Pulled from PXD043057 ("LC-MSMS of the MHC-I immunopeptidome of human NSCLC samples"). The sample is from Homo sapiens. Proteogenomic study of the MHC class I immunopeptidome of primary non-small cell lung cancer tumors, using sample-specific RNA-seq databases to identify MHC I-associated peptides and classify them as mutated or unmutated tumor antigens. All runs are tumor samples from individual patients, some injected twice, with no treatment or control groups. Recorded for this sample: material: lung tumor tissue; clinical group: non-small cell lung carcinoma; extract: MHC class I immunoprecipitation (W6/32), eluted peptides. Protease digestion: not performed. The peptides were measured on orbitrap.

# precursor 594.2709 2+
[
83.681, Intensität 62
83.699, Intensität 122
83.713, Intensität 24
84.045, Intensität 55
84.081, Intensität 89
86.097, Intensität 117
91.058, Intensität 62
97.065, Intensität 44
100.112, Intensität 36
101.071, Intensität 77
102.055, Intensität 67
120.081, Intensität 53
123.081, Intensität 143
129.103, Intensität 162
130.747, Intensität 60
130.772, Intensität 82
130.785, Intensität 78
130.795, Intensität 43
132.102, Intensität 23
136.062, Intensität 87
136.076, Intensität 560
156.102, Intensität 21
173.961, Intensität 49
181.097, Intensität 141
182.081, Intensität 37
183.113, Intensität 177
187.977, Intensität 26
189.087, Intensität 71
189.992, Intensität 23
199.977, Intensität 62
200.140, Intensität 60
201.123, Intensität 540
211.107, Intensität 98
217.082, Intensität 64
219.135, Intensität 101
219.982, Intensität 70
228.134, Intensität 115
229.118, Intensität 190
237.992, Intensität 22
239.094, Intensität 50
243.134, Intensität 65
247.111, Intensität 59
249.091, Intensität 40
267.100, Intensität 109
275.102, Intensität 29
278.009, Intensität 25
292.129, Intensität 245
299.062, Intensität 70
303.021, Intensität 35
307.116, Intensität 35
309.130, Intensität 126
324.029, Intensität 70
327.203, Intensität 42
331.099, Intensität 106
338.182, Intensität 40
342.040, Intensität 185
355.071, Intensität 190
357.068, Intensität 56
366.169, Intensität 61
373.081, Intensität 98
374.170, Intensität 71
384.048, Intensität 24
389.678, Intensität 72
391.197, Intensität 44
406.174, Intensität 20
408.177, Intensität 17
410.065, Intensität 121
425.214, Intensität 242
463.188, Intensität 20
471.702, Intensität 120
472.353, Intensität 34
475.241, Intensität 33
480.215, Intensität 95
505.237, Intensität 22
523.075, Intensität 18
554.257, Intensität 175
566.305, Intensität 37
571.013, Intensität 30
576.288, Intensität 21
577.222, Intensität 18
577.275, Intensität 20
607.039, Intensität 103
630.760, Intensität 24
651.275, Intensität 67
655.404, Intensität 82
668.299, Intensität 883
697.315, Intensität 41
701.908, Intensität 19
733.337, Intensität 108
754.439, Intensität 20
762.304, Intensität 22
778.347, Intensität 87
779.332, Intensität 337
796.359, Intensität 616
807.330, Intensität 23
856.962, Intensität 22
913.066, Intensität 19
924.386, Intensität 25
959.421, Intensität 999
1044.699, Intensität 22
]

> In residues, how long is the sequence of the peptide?
The peptide has 9 residues.

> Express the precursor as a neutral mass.
1186.527 Da, found by subtracting 1.00728 from the m/z and multiplying the difference by 2.

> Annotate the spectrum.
[(84.045, "imm E-18"), (101.071, "imm Q"), (102.055, "a1"), (136.076, "imm Y"), (182.081, "y1"), (189.087, "int. ES-28"), (201.123, "a2"), (211.107, "b2-18"), (217.082, "int. ES"), (229.118, "b2"), (292.129, "int. YQ"), (338.182, "y2"), (374.170, "b3-18"), (389.678, "y6-18(2+)"), (391.197, "int. VYQ"), (406.174, "int. YQN"), (425.214, "y3"), (471.702, "y7-17(2+)"), (480.215, "y7(2+)"), (505.237, "int. VYQN"), (554.257, "y4"), (651.275, "y5-17"), (668.299, "y5"), (778.347, "y6-18"), (779.332, "y6-17"), (796.359, "y6"), (959.421, "y7")]

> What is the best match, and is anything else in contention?
EVYQNESRY, 99%

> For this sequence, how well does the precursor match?
The calculated value is m/z 594.2700, and the resulting error is +1.5 ppm.

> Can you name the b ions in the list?
b2.

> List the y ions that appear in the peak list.
y1, y2, y3, y4, y5, y6 and y7.

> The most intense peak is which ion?
You are looking at y7 at m/z 959.421, which corresponds to the last 7 residues (YQNESRY), charge 1+.